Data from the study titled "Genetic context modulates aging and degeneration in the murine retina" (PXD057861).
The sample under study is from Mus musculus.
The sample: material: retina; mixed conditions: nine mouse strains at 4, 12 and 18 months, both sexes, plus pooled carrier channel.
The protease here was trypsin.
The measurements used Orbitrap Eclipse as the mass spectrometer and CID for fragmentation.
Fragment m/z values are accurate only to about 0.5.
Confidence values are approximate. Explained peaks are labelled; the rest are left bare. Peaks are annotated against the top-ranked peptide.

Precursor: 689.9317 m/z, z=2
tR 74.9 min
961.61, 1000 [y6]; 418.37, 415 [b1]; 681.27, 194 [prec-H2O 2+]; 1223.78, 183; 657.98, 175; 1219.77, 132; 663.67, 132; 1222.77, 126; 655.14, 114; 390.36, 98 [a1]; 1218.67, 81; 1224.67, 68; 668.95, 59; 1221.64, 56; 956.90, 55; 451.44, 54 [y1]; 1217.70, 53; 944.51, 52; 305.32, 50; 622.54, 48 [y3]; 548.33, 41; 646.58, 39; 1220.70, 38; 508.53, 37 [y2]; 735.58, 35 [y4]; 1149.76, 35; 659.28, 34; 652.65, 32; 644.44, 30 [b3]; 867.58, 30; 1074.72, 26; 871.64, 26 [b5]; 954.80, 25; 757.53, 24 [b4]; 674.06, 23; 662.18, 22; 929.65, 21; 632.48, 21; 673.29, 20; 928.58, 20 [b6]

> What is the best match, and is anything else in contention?
[TMTpro]-IPELNGK[TMTpro]
Assignment confidence: 98%

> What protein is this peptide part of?
Glyceraldehyde-3-phosphate dehydrogenase (Gapdh, P16858), residues 219 to 225; the same sequence is also encoded elsewhere (other genes: 6).

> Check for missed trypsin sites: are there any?
Missed cleavages: none.

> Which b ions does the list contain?
b1, b3, b4, b5 and b6.

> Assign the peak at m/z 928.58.
m/z 928.58 is due to b6, that is, the first 6 residues (IPELNG), charge 1+.